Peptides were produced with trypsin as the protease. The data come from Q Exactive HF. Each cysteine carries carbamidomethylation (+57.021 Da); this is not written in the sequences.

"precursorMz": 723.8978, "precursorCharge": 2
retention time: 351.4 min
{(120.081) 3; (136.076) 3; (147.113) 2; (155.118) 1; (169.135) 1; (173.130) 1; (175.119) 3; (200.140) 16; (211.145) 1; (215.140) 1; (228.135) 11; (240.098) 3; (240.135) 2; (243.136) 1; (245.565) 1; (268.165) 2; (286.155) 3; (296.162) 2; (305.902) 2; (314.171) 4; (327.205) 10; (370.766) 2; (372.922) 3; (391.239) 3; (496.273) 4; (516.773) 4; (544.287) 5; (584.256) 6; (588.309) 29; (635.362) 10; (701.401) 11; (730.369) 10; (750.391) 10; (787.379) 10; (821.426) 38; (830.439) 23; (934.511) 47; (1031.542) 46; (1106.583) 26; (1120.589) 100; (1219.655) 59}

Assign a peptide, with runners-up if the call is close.
NIVWIADMILMK (99%)

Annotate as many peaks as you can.
- y1, 147.113
- y3, 391.239
- y5, 635.362
- y6, 750.391
- y7, 821.426
- y8, 934.511
- y9, 1120.589
- y10, 1219.655
- b2, 228.135
- b3, 327.205
- a2, 200.140
- int VW, 286.155

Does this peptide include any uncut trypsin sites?
Count: 0.